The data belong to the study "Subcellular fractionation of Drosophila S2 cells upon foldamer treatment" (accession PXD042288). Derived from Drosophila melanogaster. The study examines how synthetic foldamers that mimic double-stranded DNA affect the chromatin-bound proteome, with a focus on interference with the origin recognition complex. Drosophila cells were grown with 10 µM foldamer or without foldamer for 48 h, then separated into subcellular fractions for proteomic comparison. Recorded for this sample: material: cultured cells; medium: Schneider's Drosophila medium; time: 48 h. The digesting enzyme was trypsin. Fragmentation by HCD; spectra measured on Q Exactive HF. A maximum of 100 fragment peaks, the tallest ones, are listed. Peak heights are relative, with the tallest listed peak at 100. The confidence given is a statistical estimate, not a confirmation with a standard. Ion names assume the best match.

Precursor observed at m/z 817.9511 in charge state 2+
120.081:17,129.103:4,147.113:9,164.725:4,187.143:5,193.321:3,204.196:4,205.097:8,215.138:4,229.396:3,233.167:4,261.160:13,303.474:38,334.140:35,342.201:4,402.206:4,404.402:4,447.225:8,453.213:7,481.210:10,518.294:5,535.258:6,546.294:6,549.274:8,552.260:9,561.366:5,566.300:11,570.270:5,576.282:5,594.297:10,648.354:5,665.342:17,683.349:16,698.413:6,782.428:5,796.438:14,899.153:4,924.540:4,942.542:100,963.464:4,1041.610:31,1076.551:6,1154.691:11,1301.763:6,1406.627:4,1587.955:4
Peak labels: {"147.11": "y1 +K", "561.37": "y5", "698.41": "y6 +H", "942.54": "y8 +PF", "1041.61": "y9 +V", "1154.69": "y10 +L", "1301.76": "y11 +F", "205.10": "b2 +FG", "334.14": "b3 +E", "481.21": "b4 +F", "594.30": "b5 +L", "129.10": "y1-H2O", "924.54": "y8-H2O", "576.28": "b5-H2O", "453.21": "a4", "566.30": "a5", "187.14": "internal TI-CO", "215.14": "internal TI", "233.17": "internal FL-CO", "261.16": "internal FL", "447.23": "internal GEFL", "570.27": "internal PFHST", "683.35": "internal PFHSTI", "120.08": "F immonium"}
Putative peptide: FGEFLVPFHSTILK (very high, 99%)
Modified residues: none
Chemical formula: C81H119N17O19
Bonds covered: 8 of 13
From protein: Cullin-associated NEDD8-dissociated protein 1 (Cand1, Q9VKY2)
Measured neutral mass: 1633.888 Da
Order not fixed by the main ion series: F1-G2, P7-F8, S10-L13